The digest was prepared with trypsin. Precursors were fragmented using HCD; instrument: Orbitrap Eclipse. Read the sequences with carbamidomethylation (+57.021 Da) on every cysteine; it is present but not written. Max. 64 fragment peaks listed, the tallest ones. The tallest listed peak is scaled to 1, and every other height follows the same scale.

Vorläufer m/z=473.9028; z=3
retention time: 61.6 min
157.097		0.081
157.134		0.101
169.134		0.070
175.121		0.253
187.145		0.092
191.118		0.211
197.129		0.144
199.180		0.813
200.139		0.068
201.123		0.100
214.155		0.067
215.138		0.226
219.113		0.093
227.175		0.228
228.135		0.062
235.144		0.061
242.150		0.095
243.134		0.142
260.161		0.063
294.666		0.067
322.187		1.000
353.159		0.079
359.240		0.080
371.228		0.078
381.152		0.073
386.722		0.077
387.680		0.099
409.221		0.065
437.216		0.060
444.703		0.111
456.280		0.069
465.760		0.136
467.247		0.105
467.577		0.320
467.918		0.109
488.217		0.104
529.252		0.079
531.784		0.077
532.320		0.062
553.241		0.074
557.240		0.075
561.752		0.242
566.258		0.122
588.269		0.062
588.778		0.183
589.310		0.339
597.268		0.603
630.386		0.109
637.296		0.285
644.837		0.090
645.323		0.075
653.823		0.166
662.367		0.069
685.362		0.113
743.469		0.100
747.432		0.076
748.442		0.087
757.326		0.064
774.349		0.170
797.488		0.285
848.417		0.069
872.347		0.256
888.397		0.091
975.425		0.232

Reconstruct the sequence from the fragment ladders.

The uncharged mass of the precursor at m/z 473.9028 (3+) is 1418.687 Da.

In the y series, reading runs from the C-terminus and begins at water plus a proton (19.018):
y1 175.121: +156.103 = R
y2 322.187: +147.066 = F
y3 437.216: +115.029 = D
y4 566.258: +129.042 = E
y5 637.296: +71.038 = A
y6 774.349: +137.053 = H
y7 888.397: +114.048 = N
y8 975.425: +87.028 = S
The last y ion falls 444.27 short of MH+, which corresponds to an unassigned stretch

b series, reading in from the N-terminus, initial value a proton (1.007):
b2 227.175: +226.168 = a gap consistent with L/I + L/I
b 532.320: +305.145 = an unassigned stretch

The complement of y 975.425 lies 218.10 from b 227.175: a gap that fits A + F (order open)

The steps fix {226.168}{218.10}SNHAEDFR, where a mass stands for residues that they leave open.

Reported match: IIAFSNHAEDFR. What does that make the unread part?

Gap 226.168 -> II (226.168)
Gap 218.10 -> AF (218.106)
Total: 1418.694 Da calculated, 1418.687 Da from the precursor.

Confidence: very strong, 99%
Fragment ions: 322.187 is y2+ | 199.180 is a2+ | 597.268 is y10++ | 637.296 is y5+ | 175.121 is y1+ | 561.752 is y9++ | 975.425 is y8+ | 227.175 is b2+ | 774.349 is y6+ | 653.823 is y11++ | 566.258 is y4+ | 444.703 is y7++ | 488.217 is y8++ | 387.680 is y6++ | 219.113 is y3++ | 888.397 is y7+ | 553.241 is y9-NH3++ | 757.326 is y6-NH3+ | 588.269 is y10-H2O++ | 532.320 is b5+ | 437.216 is y3+